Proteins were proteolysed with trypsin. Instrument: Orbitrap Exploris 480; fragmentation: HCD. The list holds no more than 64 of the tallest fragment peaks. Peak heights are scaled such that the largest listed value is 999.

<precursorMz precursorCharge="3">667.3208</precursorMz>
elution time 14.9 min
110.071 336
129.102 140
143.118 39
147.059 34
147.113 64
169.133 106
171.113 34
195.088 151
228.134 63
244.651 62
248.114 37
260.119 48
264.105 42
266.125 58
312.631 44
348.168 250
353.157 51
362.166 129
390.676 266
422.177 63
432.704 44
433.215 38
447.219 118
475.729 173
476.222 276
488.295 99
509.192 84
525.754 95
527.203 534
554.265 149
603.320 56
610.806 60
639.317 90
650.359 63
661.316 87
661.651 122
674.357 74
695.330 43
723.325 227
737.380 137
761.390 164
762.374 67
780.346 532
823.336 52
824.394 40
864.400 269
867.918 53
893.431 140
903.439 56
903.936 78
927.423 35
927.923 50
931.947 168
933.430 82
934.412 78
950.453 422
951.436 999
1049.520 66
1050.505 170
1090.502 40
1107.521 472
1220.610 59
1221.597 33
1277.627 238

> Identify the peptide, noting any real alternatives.
HGASC(+71.04)PVGLGVSCSADRNAK - fairly confident, 90%

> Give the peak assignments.
110.07 = imm H, 129.10 = y1-H2O, 143.12 = int. GL-CO, 147.11 = y1, 171.11 = int. GL, 195.09 = b2, 228.13 = int. GLG, 244.65 = y4++, 248.11 = b3-H2O, 264.11 = b5++, 266.13 = b3, 312.63 = b6++, 353.16 = b4, 362.17 = b7++, 390.68 = b8++, 432.70 = y8++, 447.22 = b9++, 475.73 = b10++, 476.22 = y9++, 488.30 = y4, 509.19 = b5-H2O, 525.75 = y10++, 527.20 = b5, 554.27 = y11++, 603.32 = y5, 610.81 = y12++, 639.32 = y13++, 661.32 = prec-H2O+++, 661.65 = prec-NH3+++, 674.36 = y6, 695.33 = a7, 723.33 = b7, 737.38 = y15++, 761.39 = y7, 780.35 = b8, 824.39 = y16++, 864.40 = y8, 867.92 = y17++, 893.43 = b9, 903.44 = y18++, 903.94 = y18++ isotope, 927.42 = b19++, 927.92 = b19++ isotope, 931.95 = y19++, 933.43 = y9-H2O, 934.41 = y9-NH3, 950.45 = b10, 951.44 = y9, 1049.52 = b11, 1050.51 = y10, 1090.50 = y11-NH3, 1107.52 = y11, 1220.61 = y12, 1277.63 = y13

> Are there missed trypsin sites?
Uncut after R17; total 1.

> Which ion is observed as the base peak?
m/z 951.436: y9, the last 9 residues (SCSADRNAK), charge 1+.